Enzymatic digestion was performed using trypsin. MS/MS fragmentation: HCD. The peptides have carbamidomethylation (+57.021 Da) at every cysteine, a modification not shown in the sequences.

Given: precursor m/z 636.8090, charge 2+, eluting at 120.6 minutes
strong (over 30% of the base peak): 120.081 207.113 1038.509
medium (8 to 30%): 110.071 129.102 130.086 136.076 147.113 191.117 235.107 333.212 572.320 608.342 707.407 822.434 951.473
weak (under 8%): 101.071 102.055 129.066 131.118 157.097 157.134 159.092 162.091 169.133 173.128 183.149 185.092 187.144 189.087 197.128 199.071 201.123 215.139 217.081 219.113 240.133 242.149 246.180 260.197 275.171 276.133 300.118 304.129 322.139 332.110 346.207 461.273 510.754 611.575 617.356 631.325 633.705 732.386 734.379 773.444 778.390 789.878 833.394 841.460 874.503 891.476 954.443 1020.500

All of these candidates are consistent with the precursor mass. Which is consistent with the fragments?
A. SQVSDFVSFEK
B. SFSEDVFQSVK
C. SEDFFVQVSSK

Pick B, SFSEDVFQSVK. Matches among the b and y ions: 1 for A, 11 for B and 3 for C.

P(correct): 0.99
Explained peaks: Q immonium (101.071), E immonium (102.055), F immonium (120.081), y1-H2O (129.102), y1-NH3 (130.086), y1 (147.113), internal SE-CO (189.087), internal SE-H2O (199.071), a2 (207.113), internal SE (217.081), b2 (235.107), y2 (246.180), internal FQ (276.133), b3-H2O (304.129), b3 (322.139), internal SED (332.110), y3 (333.212), y4 (461.273), y9-H2O++ (510.754), y5 (608.342), y6 (707.407), y7 (822.434), y8 (951.473), y9-H2O (1020.500), y9 (1038.509)